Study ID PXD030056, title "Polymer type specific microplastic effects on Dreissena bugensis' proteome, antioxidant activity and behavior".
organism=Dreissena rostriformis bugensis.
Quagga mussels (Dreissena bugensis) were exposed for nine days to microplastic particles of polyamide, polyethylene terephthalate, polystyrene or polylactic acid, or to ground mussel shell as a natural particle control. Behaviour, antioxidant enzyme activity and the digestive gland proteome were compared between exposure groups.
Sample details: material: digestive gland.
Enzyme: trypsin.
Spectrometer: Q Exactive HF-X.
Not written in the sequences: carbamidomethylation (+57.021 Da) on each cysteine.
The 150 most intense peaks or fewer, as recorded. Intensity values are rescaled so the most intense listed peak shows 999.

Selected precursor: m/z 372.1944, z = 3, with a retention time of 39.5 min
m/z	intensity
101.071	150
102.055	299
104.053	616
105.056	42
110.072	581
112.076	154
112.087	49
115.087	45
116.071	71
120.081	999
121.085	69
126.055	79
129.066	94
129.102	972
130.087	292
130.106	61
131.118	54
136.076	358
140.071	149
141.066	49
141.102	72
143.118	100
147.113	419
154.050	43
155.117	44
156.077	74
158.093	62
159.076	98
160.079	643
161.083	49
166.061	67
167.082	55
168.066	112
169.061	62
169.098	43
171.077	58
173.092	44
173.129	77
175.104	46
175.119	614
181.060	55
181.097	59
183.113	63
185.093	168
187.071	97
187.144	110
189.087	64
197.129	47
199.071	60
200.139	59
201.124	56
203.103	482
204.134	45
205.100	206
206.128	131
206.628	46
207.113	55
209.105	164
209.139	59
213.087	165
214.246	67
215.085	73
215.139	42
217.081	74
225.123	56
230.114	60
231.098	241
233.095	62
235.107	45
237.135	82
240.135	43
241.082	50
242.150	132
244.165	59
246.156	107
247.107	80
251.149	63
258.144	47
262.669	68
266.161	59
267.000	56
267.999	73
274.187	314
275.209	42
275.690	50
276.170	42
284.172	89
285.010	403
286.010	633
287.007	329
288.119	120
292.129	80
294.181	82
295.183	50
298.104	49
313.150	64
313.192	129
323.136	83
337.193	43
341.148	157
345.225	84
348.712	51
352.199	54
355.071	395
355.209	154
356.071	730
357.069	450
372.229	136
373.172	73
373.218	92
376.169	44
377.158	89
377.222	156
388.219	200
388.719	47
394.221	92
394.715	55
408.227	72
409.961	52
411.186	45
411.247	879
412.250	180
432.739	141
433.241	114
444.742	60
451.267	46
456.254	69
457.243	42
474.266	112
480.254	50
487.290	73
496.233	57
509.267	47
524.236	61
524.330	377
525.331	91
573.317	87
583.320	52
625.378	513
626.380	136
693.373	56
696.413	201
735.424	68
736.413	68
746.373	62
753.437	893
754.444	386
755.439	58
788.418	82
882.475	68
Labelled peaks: immonium E at 102.055; immonium M at 104.053; immonium M M+1 at 105.056; immonium H at 110.072; immonium R-NH3 at 112.087; y1-NH3 at 158.093; y1 at 175.119; a2 at 205.100; y3 2+ at 206.128; y3 2+ M+1 at 206.628; b2-H2O at 215.085; internal GAT at 230.114; b2 at 233.095; y4 2+ at 262.669; y2 at 274.187; internal TEG at 288.119; y5 2+ at 313.192; y6 2+ at 348.712; internal TIH at 352.199; y7 2+ at 377.222; y3-NH3 at 394.221; y3 at 411.247; y3 M+1 at 412.250; y8-H2O 2+ at 432.739; y8-H2O 2+ M+1 at 433.241; internal TIHV at 451.267; y4 at 524.330; y4 M+1 at 525.331; y5 at 625.378; y5 M+1 at 626.380; y6 at 696.413; y7-H2O at 735.424; y7-NH3 at 736.413; y7 at 753.437; y7 M+1 at 754.444; y8 at 882.475
Sequence: MTEGATIHVR
Certainty: almost certain, 99%
Molecular formula: C46H79N15O15S
Precursor error: +1.2 ppm
Explained intensity: 35%
Bonds covered: 8 of 9
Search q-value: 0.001
Measured neutral mass: 1113.561 Da
Residues the ladder does not order: M1-T2